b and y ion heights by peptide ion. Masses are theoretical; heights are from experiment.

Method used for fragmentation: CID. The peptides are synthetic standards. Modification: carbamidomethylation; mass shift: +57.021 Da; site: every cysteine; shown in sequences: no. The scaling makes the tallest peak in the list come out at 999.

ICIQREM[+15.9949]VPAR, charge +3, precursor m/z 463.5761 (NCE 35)
172.1080 2 y3²⁺
175.1190 7 y1
221.6423 1 y4²⁺
246.1561 22 y2
274.1220 166 b2
295.1600 1 y5²⁺
336.1865 9 b5²⁺
343.2088 46 y3
359.6812 1 y6²⁺
387.2061 24 b3
400.7078 7 b6²⁺
437.7318 65 y7²⁺
442.2773 86 y4
474.2255 14 b7²⁺
501.7611 125 y8²⁺
515.2646 9 b4
523.7597 17 b8²⁺
558.3032 999 y9²⁺
572.2861 1 b9²⁺
589.3126 5 y5
607.8046 3 b10²⁺
638.3185 404 y10²⁺
671.3657 2 b5
718.3552 8 y6
800.4083 2 b6
947.4437 1 b7
1046.5122 1 b8

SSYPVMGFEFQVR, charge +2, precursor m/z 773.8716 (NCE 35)
274.1874 30 y2
338.1347 17 b3
402.2459 55 y3
413.2163 3 y6²⁺
435.1874 21 b4
507.2473 21 y8²⁺
534.2559 66 b5
549.3143 131 y4
556.7815 6 y9²⁺
605.3079 999 y10²⁺
665.2963 158 b6
678.3569 159 y5
686.8395 340 y11²⁺
722.3178 47 b7
730.3556 18 y12²⁺
825.4254 129 y6
869.3862 54 b8
882.4468 586 y7
998.4288 58 b9
1013.4873 358 y8
1112.5558 57 y9
1145.4972 32 b10
1209.6085 381 y10
1273.5558 27 b11
1372.6241 40 b12
1372.6719 40 y11

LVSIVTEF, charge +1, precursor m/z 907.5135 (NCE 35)
295.1288 12 y2
300.1918 74 b3
396.1765 46 y3
413.2758 218 b4
495.2449 172 y4
512.3442 824 b5
608.3290 117 y5
613.3920 222 b6
695.3610 169 y6
742.4345 999 b7
794.4294 4 y7

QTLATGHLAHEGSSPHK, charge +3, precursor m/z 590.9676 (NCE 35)
230.1135 63 b2
234.6319 9 y4²⁺
278.1479 5 y5²⁺
284.1717 21 y2
306.6586 3 y6²⁺
343.1976 20 b3
355.1850 4 b7²⁺
381.2245 58 y3
411.7271 21 b8²⁺
414.2347 36 b4
439.7094 247 y8²⁺
468.2565 39 y4
475.2279 130 y9²⁺
515.7751 70 b10²⁺
531.7700 92 y10²⁺
572.3038 307 b6
600.2994 77 y11²⁺
612.3100 197 y6
628.8102 742 y12²⁺
652.3231 7 b13²⁺
679.3340 745 y13²⁺
695.8391 10 b14²⁺
714.8525 580 y14²⁺
741.3526 192 y7
771.3946 999 y15²⁺
812.8950 181 b16²⁺
821.9185 143 y16²⁺
822.4468 143 b8
878.4115 89 y8
893.4839 12 b9
949.4486 40 y9
1062.5327 4 y10
1199.5916 5 y11

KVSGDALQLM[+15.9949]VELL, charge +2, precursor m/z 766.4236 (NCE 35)
228.1707 4 b2
245.1860 49 y2
315.2027 9 b3
336.1898 1 b7²⁺
372.2242 15 b4
374.2286 30 y3
400.2191 1 b8²⁺
456.7611 2 b9²⁺
473.2970 40 y4
487.2511 45 b5
530.2788 34 b10²⁺
558.2882 73 b6
579.8130 81 b11²⁺
620.3324 92 y5
644.3343 497 b12²⁺
671.3723 253 b7
700.8763 999 b13²⁺
733.4164 143 y6
799.4308 220 b8
861.4750 104 y7
912.5149 223 b9
974.5591 45 y8
1045.5962 23 y9
1059.5503 194 b10
1158.6188 186 b11
1160.6232 29 y10
1217.6447 14 y11
1287.6613 213 b12
1304.6766 29 y12
1400.7454 7 b13
1403.7450 2 y13

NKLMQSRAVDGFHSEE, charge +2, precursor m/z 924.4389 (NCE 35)
277.1030 3 y2
356.2292 33 b3
364.1351 5 y3
460.1932 8 y8²⁺
465.2529 5 b8²⁺
487.2697 30 b4
495.7118 5 y9²⁺
501.1940 191 y4
572.3006 13 b10²⁺
573.7623 8 y10²⁺
615.3283 33 b5
617.2784 15 y11²⁺
648.2624 47 y5
674.3455 41 b12²⁺
681.3077 23 y12²⁺
702.3604 17 b6
705.2839 688 y6
742.8750 487 b13²⁺
786.3910 218 b14²⁺
803.3699 216 y14²⁺
820.3108 200 y7
850.9123 514 b15²⁺
858.4614 102 b7
867.4174 46 y15²⁺
919.3792 3 y8
929.4985 6 b8
990.4163 35 y9
1028.5670 206 b9
1143.5939 999 b10
1146.5175 41 y10
1200.6154 50 b11
1233.5494 92 y11
1347.6838 246 b12
1361.6080 31 y12
1484.7427 5 b13
1492.6486 69 y13
1571.7748 2 b14
1605.7325 45 y14

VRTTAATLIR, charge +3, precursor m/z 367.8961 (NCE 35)
175.1190 130 y1
179.1159 6 b3²⁺
201.1472 148 y3²⁺
229.6397 83 b4²⁺
251.6710 675 y4²⁺
256.1768 268 b2
265.1583 183 b5²⁺
287.1896 425 y5²⁺
288.2030 999 y2
300.6768 593 b6²⁺
322.7081 111 y6²⁺
351.2007 600 b7²⁺
357.2245 155 b3
373.2320 9 y7²⁺
401.2871 550 y3
407.7427 331 b8²⁺
458.2722 480 b4
464.2847 167 b9²⁺
502.3347 737 y4
529.3093 380 b5
573.3719 192 y5
600.3464 257 b6
644.4090 19 y6
701.3940 51 b7
814.4781 5 b8

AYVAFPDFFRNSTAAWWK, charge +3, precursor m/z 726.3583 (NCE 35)
235.1077 88 b2
260.1393 1 y3²⁺
295.6579 1 y4²⁺
331.1765 1 y5²⁺
333.1921 5 y2
334.1761 110 b3
405.2133 71 b4
425.2163 8 y7²⁺
482.2378 3 y8²⁺
519.2714 5 y3
552.2817 113 b5
560.2883 8 y9²⁺
590.3085 7 y4
607.8033 2 b10²⁺
633.8226 11 y10²⁺
661.3456 17 y5
664.8248 5 b11²⁺
707.3568 18 y11²⁺
708.3408 34 b12²⁺
758.8646 5 b13²⁺
762.3933 6 y6
764.3614 7 b7
764.8702 7 y12²⁺
813.3966 683 y13²⁺
829.9017 2 b15²⁺
849.4254 3 y7
886.9308 591 y14²⁺
911.4298 3 b8
922.4493 999 y15²⁺
922.9414 999 b16²⁺
963.4683 24 y8
971.9836 795 y16²⁺
1053.5153 7 y17²⁺
1058.4982 2 b9
1119.5695 1 y9
1214.5994 1 b10
1328.6422 1 b11
1413.7062 1 y11

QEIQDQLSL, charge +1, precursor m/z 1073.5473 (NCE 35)
332.2180 5 y3
371.1925 63 b3
460.2766 42 y4
499.2511 99 b4
575.3035 50 y5
614.2780 312 b5
703.3621 171 y6
742.3366 299 b6
816.4462 217 y7
855.4207 999 b7
942.4527 669 b8
945.4888 5 y8

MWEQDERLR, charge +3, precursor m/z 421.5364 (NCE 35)
175.1190 4 y1
222.6557 10 y3²⁺
287.1770 463 y4²⁺
288.2030 7 y2
318.1271 109 b2
344.6905 4 y5²⁺
408.7198 60 y6²⁺
444.3041 4 y3
447.1697 17 b3
473.2411 753 y7²⁺
488.2031 1 b7²⁺
566.2807 999 y8²⁺
573.3467 7 y4
575.2283 4 b4
688.3737 1 y5
690.2552 101 b5
819.2978 1 b6
975.3989 1 b7

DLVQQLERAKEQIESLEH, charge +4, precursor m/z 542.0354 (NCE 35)
156.0768 23 y1
199.6053 5 y3²⁺
229.1183 473 b2
243.1214 34 y4²⁺
285.1194 15 y2
307.6426 9 y5²⁺
328.1867 165 b3
364.1847 11 y6²⁺
371.5243 8 y9³⁺
394.5594 5 b10³⁺
395.2033 11 y10³⁺
398.2034 26 y3
428.2140 38 y7²⁺
437.5736 11 b11³⁺
456.2453 38 b4
480.2598 32 b12³⁺
485.2354 999 y4
490.2512 183 y12³⁺
491.7694 36 b8²⁺
492.7353 38 y8²⁺
527.2880 27 b9²⁺
527.9459 95 y13³⁺
584.3038 26 b5
591.3355 9 b10²⁺
592.3013 28 y10²⁺
627.6741 15 b16³⁺
670.3519 27 y11²⁺
670.6882 27 b17³⁺
684.0358 31 y17³⁺
697.3879 37 b6
719.8860 242 b12²⁺
727.3621 48 y6
734.8732 27 y12²⁺
776.4281 108 b13²⁺
791.4152 16 y13²⁺
826.4305 13 b7
840.9494 23 b14²⁺
855.4207 27 y7
855.4445 27 y14²⁺
884.4654 12 b15²⁺
919.4738 1 y15²⁺
982.5316 3 b8
984.4633 8 y8
1005.5287 1 b17²⁺
1025.5500 1 y17²⁺
1053.5687 6 b9
1112.5582 1 y9

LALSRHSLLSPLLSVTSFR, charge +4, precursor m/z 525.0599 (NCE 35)
161.5973 1 y2²⁺
175.1190 9 y1
185.1284 12 b2
205.1133 7 y3²⁺
226.8064 15 b6³⁺
255.6372 27 y4²⁺
255.8170 27 b7³⁺
271.1765 5 b5²⁺
293.5117 6 b8³⁺
298.2125 8 b3
305.1714 40 y5²⁺
322.1874 51 y2
331.2064 4 b9³⁺
339.7059 64 b6²⁺
348.6874 93 y6²⁺
360.2171 4 b10³⁺
383.2219 41 b7²⁺
385.2445 8 b4
392.5680 18 b11³⁺
405.2294 33 y7²⁺
409.2194 181 y3
430.2627 27 b12³⁺
439.7640 37 b8²⁺
461.7715 14 y8²⁺
467.9574 183 b13³⁺
496.9681 199 b14³⁺
510.2671 999 y4
510.2979 999 y9²⁺
539.8220 33 b10²⁺
553.8138 16 y10²⁺
563.6735 426 b16³⁺
588.3484 26 b11²⁺
592.6841 40 b17³⁺
600.6757 56 y16³⁺
609.3355 96 y5
610.3559 28 y11²⁺
638.3704 26 y17³⁺
641.7069 25 b18³⁺
644.8904 595 b12²⁺
662.0494 34 y18³⁺
678.4045 68 b6
696.3675 137 y6
701.4324 422 b13²⁺
710.4139 9 y13²⁺
744.9485 283 b14²⁺
765.4366 2 b7
794.4827 83 b15²⁺
809.4516 16 y7
878.5207 3 b8
922.5356 2 y8
957.0520 2 y17²⁺
991.6047 2 b9
1078.6367 2 b10

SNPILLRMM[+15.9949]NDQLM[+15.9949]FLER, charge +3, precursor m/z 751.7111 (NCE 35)
209.1264 3 y3²⁺
299.1350 25 b3
304.1616 43 y2
356.1783 17 y5²⁺
412.2191 84 b4
417.2456 67 y3
463.2680 22 b8²⁺
476.7497 40 y7²⁺
525.3031 108 b5
534.2631 93 y8²⁺
564.3140 180 y4
591.2846 85 y9²⁺
593.8072 134 b10²⁺
638.3872 273 b6
651.3207 219 b11²⁺
664.8023 176 y10²⁺
711.3494 436 y5
715.3500 335 b12²⁺
730.3226 816 y11²⁺
771.8920 286 b13²⁺
794.4883 116 b7
808.3731 218 y12²⁺
824.4335 147 y6
845.4097 295 b14²⁺
864.9152 522 y13²⁺
918.9439 149 b15²⁺
925.5288 97 b8
952.4921 203 y7
975.4859 247 b16²⁺
977.9992 126 y15²⁺
1026.5256 999 y16²⁺
1040.0072 146 b17²⁺
1067.5190 102 y8
1072.5642 60 b9
1181.5619 71 y9
1186.6071 40 b10
1301.6340 33 b11
1328.5973 70 y10
1429.6926 16 b12
1459.6378 3 y11
1542.7767 7 b13